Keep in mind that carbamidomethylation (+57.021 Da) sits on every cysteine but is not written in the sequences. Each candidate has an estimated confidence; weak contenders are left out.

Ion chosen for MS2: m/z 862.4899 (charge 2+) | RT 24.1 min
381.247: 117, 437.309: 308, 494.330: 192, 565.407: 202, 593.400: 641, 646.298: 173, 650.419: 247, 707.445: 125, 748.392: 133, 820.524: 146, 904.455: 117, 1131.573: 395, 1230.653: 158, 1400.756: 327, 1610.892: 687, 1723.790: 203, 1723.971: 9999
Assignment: IPIIGVGGIMNGVDAVAK
Certainty: 90%
Not ruled out: -
PTMs: none
Formula: C77H134N20O22S
Cleavages seen: 8 of 17
Protein match: Dihydroorotate dehydrogenase (quinone) (pyrD, B2UNA2)
Species: Akkermansia muciniphila
Precursor neutral mass: 1722.965 Da
Order not shown by the fragments: P2-I3, M10-K18
Peak labels:
1723.971: p
1610.892: y17
593.400: b6
1131.573: y12
1400.756: y15
437.309: b4
650.419: b7
565.407: a6
494.330: b5
1230.653: y13
820.524: b9
707.445: b8
381.247: internal PIIG
904.455: y9

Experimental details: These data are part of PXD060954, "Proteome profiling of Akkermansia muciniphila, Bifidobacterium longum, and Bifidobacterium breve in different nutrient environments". Sample from Akkermansia muciniphila ATCC BAA-835. Experimental condition: strain: ATCC BAA-835; treatment: monoculture; medium: BHI base medium; material: cell pellet; time: 24 h. Cleaved with trypsin. Run on timsTOF Pro.